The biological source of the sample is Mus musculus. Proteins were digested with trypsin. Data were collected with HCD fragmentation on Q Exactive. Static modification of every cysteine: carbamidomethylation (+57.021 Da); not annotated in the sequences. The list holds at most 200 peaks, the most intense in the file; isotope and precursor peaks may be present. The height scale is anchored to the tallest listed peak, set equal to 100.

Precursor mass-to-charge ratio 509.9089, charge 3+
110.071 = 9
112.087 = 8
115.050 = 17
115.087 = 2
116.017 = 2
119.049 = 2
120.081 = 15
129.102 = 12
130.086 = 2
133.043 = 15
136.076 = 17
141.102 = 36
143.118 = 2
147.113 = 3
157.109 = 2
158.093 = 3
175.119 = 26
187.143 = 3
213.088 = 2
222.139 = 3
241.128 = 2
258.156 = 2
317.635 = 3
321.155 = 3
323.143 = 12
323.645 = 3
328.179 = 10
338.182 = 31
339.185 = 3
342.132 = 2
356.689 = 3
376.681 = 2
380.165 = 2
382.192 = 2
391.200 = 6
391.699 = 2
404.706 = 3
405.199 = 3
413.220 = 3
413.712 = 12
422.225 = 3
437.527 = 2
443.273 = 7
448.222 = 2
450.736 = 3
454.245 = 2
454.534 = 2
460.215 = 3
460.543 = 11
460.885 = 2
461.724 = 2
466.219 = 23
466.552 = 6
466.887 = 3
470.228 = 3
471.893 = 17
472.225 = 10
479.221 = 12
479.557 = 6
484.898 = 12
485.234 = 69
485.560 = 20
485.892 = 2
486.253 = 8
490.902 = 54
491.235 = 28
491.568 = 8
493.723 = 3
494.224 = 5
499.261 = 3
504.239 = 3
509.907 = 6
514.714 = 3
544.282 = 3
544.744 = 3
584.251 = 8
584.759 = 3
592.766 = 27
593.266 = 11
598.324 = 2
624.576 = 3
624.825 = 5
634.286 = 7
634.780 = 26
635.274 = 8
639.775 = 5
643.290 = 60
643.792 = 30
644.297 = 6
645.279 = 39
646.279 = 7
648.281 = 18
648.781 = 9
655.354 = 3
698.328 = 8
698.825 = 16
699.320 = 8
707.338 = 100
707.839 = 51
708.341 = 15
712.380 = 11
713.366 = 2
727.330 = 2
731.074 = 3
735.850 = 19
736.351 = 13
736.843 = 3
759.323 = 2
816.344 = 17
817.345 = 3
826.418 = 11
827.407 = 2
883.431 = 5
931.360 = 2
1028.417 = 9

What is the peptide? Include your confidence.
K(gg)TRPDGNCFYR
Reliability: 99%

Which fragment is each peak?
y1 at 175.119; y2 at 338.182; y4 at 645.279; y4^2 at 323.143; y5 at 759.323; y5^2 at 380.165; y6 at 816.344; y8 at 1028.417; y8^2 at 514.714; y9^2 at 592.766; y10^2 at 643.290; b5^2 at 356.689; b7 at 883.431; y1-18 at 157.109; y1-17 at 158.093; y2-17 at 321.155; y9-17^2 at 584.251; y10-18^2 at 634.286; y10-17^2 at 634.780; parent^3 at 509.907; imm(R-17) at 112.087; imm(F) at 120.081; imm(C(cam)) at 133.043; imm(Y) at 136.076; y4^2 13C at 323.645; y2 13C at 339.185; y9^2 13C at 593.266; y10^2 13C at 643.792; y10^2 13C2 at 644.297; y4 13C at 646.279; y6 13C at 817.345

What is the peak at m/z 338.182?
The ion y2 gives the peak at m/z 338.182; it corresponds to the last 2 residues (YR), charge 1+.

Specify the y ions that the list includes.
y1, y2, y4, y5, y6, y8, y9 and y10.

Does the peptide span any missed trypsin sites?
None present.

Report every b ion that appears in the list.
b5 and b7.